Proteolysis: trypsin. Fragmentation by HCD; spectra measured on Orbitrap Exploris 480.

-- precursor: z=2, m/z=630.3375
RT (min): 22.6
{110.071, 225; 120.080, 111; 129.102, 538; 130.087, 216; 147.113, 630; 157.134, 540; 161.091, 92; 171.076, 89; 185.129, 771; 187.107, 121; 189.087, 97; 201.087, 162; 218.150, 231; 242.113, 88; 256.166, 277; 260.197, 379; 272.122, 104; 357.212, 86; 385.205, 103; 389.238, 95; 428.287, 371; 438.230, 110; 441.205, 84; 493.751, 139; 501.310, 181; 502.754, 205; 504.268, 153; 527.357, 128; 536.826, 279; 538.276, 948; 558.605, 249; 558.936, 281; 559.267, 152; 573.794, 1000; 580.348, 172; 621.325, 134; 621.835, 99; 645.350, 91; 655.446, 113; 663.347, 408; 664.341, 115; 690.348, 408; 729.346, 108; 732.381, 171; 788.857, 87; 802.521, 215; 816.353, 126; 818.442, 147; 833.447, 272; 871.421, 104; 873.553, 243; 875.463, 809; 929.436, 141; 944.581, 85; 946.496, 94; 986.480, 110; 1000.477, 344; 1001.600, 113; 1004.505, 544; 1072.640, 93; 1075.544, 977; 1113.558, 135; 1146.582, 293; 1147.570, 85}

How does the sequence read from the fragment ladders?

Converting the precursor at m/z 630.3375 (2+) to neutral mass gives 1258.660 Da.

y fragments, read from the C-terminus, starting with one water and one proton (19.018):
y1 147.113: +128.095 = K
y2 260.197: +113.084 = L/I
y3 389.238: +129.041 = E
y4 504.268: +115.030 = D
y5 690.348: +186.080 = W
y6 818.442: +128.094 = K
y7 875.463: +57.021 = G
y8 1004.505: +129.042 = E
y9 1075.544: +71.039 = A
y10 1146.582: +71.038 = A
Final y -> MH+: 113.09 = L/I

The b series is read from the N-terminus and starts from a proton (1.007):
b2 185.129: +184.122 = perhaps A + L/I (order unknown)
b3 256.166: +71.037 = A
b4 385.205: +129.039 = E
b 871.421: +486.216 = an unread stretch
b 1000.477: +129.056 = E
b 1113.558: +113.081 = L/I
Last b ion to whole peptide (MH+, less water): 128.10 = K

For the matched peptide, LAAEGKWDELK, the calculated mass is 1258.656 Da. Caveat: nothing in these steps tells L from I.

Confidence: 0.99
Identified fragments: 129.102 y1-H2O, 130.087 y1-NH3, 147.113 y1, 157.134 a2, 185.129 b2, 201.087 int AE, 256.166 b3, 260.197 y2, 272.122 int AAE, 357.212 a4, 385.205 b4, 389.238 y3, 438.230 y7^2, 493.751 y8-H2O^2, 502.754 y8^2, 504.268 y4, 538.276 y9^2, 573.794 y10^2, 621.325 precursor-H2O^2, 690.348 y5, 818.442 y6, 871.421 b8, 875.463 y7, 1000.477 b9, 1004.505 y8, 1075.544 y9, 1113.558 b10, 1146.582 y10
Likely co-fragmented peptide: TSAGAAFKVPIAK (2+, m/z 630.87): 189.087 b2, 218.150 y2, 428.287 y4, 527.357 y5, 655.446 y6, 802.521 y7, 833.447 b9, 873.553 y8